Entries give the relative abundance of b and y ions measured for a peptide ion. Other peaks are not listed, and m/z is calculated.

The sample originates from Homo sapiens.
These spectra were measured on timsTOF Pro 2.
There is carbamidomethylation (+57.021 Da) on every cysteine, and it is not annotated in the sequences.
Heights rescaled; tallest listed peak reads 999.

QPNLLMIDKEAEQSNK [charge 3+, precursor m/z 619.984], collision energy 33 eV
226.12 283 b2
261.16 352 y2
348.19 352 y3
467.24 999 y8++
476.25 364 y4
524.75 459 y9++
527.29 437 b9++
566.33 471 b5
581.29 540 y10++
605.29 625 y5
646.81 785 y11++
676.33 716 y6
697.37 361 b6
703.35 704 y12++
759.90 858 y13++
805.37 462 y7
810.45 314 b7
816.92 386 y14++
865.44 386 y15++
925.48 317 b8
933.46 273 y8
1048.49 390 y9
1161.57 371 y10

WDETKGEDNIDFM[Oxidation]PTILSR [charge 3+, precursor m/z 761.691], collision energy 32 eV
417.23 999 y7++
488.32 651 y4
548.28 538 y9++
589.37 453 y5
594.76 490 b10++
652.28 493 b11++
686.42 518 y6
725.81 465 b12++
799.33 655 b13++
833.45 425 y7
980.52 752 y8
1075.43 320 b9
1188.52 109 b10
1303.54 287 b11

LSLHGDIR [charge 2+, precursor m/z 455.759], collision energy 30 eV
314.21 502 b3
403.23 712 y3
597.31 467 y5
623.31 383 b6
710.39 999 y6
797.43 374 y7

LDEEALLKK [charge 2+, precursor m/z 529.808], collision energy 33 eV
275.21 865 y2
388.29 575 y3
487.20 806 b4
558.24 854 b5
572.41 483 y5
671.32 972 b6
701.46 838 y6
830.50 301 y7
912.50 671 b8
945.53 999 y8

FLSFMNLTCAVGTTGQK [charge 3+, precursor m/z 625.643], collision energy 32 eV
261.16 444 b2
433.24 539 y4
495.26 369 b4
534.29 388 y5
568.29 486 y11++
591.31 999 y6
690.38 520 y7
740.34 243 b6
761.42 482 y8
853.43 384 b7
921.45 350 y9
1022.49 441 y10

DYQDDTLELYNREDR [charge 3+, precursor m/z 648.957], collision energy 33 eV
279.10 150 b2
290.15 69 y2
407.16 84 b3
419.19 207 y3
426.70 392 y6++
483.24 169 y7++
522.18 154 b4
547.76 402 y8++
575.29 85 y4
604.31 460 y9++
637.21 61 b5
654.83 491 y10++
689.33 79 y5
712.34 380 y11++
738.26 115 b6
769.86 999 y12++
833.89 904 y13++
965.48 115 y7

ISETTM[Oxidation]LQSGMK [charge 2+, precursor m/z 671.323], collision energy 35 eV
330.17 961 b3
422.21 799 y4
532.26 943 b5
550.27 656 y5
663.35 999 y6
679.30 400 b6
810.38 456 y7
920.44 562 b8
1012.48 649 y9
1141.52 618 y10
1228.55 343 y11